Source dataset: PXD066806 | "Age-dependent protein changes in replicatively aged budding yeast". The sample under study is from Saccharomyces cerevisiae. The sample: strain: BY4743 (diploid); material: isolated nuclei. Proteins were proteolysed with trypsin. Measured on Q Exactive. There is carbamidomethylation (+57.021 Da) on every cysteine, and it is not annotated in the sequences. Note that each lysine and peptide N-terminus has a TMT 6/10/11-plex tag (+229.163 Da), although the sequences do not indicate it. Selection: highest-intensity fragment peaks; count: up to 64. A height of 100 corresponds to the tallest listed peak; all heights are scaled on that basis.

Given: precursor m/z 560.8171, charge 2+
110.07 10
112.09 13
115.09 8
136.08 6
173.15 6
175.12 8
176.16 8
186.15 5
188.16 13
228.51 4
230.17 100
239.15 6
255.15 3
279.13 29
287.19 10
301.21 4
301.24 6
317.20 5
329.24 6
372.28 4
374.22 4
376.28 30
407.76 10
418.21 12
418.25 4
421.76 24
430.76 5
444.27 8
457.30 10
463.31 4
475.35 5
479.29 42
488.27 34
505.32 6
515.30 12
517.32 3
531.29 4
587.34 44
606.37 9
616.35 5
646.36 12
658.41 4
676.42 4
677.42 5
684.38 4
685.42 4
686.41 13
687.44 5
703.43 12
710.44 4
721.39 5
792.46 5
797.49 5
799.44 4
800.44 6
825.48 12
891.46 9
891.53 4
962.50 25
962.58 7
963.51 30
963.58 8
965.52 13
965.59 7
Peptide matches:
1. GSNVVRPY | 98%
Modified residues: only the fixed ones; Chemical formula: C47[13C]4H82N13[15N]O14; Calculated mass: 1119.6239 Da; Share of listed intensity explained: 42%; Cleavages seen: 6 of 7; Protein's organism: Saccharomyces cerevisiae; Peptide ends: one end was not made by the enzyme
Fragment annotation:
112.09: immonium R-NH3
136.08: immonium Y
230.17: whole tag
279.13: y(2)
287.19: b(1)
374.22: b(2)
418.21: y(3)-NH3
421.76: b(6) 2+
488.27: b(3)
587.34: b(4)
616.35: y(5)-NH3
658.41: a(5)
686.41: b(5)
825.48: b(6)-NH3